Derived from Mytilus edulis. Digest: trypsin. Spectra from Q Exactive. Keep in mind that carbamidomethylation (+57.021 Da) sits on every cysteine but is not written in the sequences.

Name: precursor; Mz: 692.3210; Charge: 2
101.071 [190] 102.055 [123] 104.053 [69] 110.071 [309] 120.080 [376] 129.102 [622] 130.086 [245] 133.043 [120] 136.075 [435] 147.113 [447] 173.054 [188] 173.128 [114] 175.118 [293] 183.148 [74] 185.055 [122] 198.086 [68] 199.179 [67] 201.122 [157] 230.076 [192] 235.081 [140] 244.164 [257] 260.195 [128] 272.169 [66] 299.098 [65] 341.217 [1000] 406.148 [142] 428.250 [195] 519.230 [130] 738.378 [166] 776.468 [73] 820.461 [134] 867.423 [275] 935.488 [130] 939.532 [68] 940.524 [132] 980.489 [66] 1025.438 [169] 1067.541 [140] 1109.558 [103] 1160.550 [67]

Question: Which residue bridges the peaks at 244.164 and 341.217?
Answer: Peak-to-peak difference 97.053; matches proline (P), residue mass 97.053.

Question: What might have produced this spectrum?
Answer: DGGSSLEFYSPPK, probability 90%

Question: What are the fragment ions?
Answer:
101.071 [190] [?] 102.055 [123] [E immonium] 104.053 [69] [?] 110.071 [309] [?] 120.080 [376] [F immonium] 129.102 [622] [y1-H2O] 130.086 [245] [y1-NH3] 133.043 [120] [?] 136.075 [435] [Y immonium] 147.113 [447] [y1] 173.054 [188] [b2] 173.128 [114] [int SL-CO] 175.118 [293] [?] 183.148 [74] [?] 185.055 [122] [?] 198.086 [68] [?] 199.179 [67] [?] 201.122 [157] [int SL] 230.076 [192] [b3] 235.081 [140] [?] 244.164 [257] [y2] 260.195 [128] [?] 272.169 [66] [?] 299.098 [65] [b4-H2O] 341.217 [1000] [y3] 406.148 [142] [?] 428.250 [195] [y4] 519.230 [130] [?] 738.378 [166] [y6] 776.468 [73] [?] 820.461 [134] [?] 867.423 [275] [y7] 935.488 [130] [?] 939.532 [68] [?] 940.524 [132] [?] 980.489 [66] [?] 1025.438 [169] [?] 1067.541 [140] [y9] 1109.558 [103] [?] 1160.550 [67] [?]

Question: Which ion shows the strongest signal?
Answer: The ion y3 gives the peak at m/z 341.217; it corresponds to the last 3 residues (PPK), charge 1+.

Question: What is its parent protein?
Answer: SH2B adapter protein 1,SH2B adapter protein 3 (MEDL_36598, A0A8S3SY93), residues 224 to 236.

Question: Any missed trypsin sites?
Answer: Missed cleavages: none.

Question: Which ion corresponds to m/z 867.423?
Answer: For m/z 867.423, the assignment is y7: the last 7 residues (EFYSPPK), charge 1+.